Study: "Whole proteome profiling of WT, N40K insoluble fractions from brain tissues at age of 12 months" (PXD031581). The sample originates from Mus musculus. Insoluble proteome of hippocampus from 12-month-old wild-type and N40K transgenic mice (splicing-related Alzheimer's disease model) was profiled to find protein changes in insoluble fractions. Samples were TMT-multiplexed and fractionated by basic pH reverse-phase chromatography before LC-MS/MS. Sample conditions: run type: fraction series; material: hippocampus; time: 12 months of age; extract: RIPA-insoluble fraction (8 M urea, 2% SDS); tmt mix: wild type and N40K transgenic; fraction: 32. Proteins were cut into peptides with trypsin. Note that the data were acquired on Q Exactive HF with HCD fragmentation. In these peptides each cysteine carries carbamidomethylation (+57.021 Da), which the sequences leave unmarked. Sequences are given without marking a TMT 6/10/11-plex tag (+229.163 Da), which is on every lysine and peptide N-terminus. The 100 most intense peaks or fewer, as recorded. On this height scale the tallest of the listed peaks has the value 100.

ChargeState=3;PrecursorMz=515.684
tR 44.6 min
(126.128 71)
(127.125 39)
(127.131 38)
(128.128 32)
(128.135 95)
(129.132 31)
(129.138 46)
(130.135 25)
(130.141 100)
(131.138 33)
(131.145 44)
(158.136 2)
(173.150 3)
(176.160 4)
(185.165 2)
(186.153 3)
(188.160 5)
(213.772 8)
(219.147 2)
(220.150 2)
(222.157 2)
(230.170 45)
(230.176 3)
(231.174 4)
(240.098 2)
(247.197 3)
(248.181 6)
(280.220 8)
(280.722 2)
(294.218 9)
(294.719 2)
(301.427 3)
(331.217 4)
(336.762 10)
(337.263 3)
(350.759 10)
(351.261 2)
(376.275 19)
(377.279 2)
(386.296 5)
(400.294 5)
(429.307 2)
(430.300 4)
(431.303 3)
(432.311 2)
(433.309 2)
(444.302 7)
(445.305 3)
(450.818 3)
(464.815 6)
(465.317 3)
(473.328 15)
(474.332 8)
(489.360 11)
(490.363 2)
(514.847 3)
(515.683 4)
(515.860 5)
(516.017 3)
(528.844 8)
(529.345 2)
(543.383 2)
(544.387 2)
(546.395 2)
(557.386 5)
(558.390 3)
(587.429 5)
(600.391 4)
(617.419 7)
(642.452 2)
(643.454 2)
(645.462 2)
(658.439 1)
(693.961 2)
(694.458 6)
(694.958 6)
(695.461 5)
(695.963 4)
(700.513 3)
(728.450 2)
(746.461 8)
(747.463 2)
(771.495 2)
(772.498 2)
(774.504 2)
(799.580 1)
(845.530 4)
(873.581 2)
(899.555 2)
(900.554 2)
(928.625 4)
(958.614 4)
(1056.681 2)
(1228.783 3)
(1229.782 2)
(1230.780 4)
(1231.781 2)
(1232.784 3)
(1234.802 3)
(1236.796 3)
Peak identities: [(130.141, "reporter ion"), (128.135, "reporter ion"), (126.128, "reporter ion"), (129.138, "reporter ion"), (230.170, "cleaved tag"), (131.145, "reporter ion"), (127.125, "reporter ion"), (127.131, "reporter ion"), (131.138, "reporter ion"), (128.128, "reporter ion"), (129.132, "reporter ion"), (130.135, "reporter ion"), (376.275, "y1"), (489.360, "y2"), (350.759, "b2²⁺"), (294.218, "b1²⁺"), (746.461, "y4"), (528.844, "b5²⁺"), (617.419, "y3"), (464.815, "b4²⁺"), (587.429, "b1"), (400.294, "b3²⁺"), (958.614, "y6"), (845.530, "y5"), (515.683, "prec³⁺"), (600.391, "y3-NH3"), (928.625, "b4"), (231.174, "cleaved tag 13C"), (700.513, "b2"), (465.317, "b4²⁺ 13C"), (516.017, "prec³⁺ 13C"), (747.463, "y4 13C"), (1056.681, "b5"), (529.345, "b5²⁺ 13C"), (294.719, "b1²⁺ 13C"), (377.279, "y1 13C"), (490.363, "y2 13C"), (728.450, "y4-H2O"), (351.261, "b2²⁺ 13C"), (799.580, "b3")]
Call: KLVEQLK
ID confidence: confident
Theoretical neutral mass: 1544.0270 Da
Neutral mass: 1544.030 Da
Residues the ladder does not order: none